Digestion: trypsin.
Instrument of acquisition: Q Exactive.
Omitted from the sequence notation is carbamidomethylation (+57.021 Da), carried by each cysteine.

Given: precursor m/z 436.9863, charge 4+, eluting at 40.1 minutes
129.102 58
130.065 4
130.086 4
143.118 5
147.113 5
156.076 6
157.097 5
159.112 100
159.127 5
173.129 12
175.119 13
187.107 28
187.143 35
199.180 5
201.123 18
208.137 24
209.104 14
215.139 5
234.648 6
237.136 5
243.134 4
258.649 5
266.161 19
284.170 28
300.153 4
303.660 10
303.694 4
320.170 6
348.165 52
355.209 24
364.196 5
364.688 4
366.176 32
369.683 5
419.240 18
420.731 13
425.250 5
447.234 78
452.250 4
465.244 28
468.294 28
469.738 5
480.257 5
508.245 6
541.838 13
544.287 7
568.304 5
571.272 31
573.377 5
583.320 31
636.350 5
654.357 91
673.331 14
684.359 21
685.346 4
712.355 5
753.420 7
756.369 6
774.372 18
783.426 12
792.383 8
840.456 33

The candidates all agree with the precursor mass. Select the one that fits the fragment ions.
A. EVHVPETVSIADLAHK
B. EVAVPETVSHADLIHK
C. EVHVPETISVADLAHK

C: EVHVPETISVADLAHK.

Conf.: very strong, 99%
Fragment assignments:
  147.113 y(1)
  284.170 y(2)
  355.209 y(3)
  468.294 y(4)
  234.648 y(4)^2
  583.320 y(5)
  654.357 y(6)
  753.420 y(7)
  840.456 y(8)
  420.731 y(8)^2
  366.176 b(3)
  465.244 b(4)
  792.383 b(7)
  129.102 y(1)-H2O
  130.086 y(1)-NH3
  266.161 y(2)-H2O
  636.350 y(6)-H2O
  348.165 b(3)-H2O
  447.234 b(4)-H2O
  544.287 b(5)-H2O
  673.331 b(6)-H2O
  774.372 b(7)-H2O
  201.123 a(2)
  159.112 int. SV-CO
  187.107 int. SV
  187.143 int. TI-CO
  209.104 int. AH
  215.139 int. TI
  237.136 int. VH
  300.153 int. ADL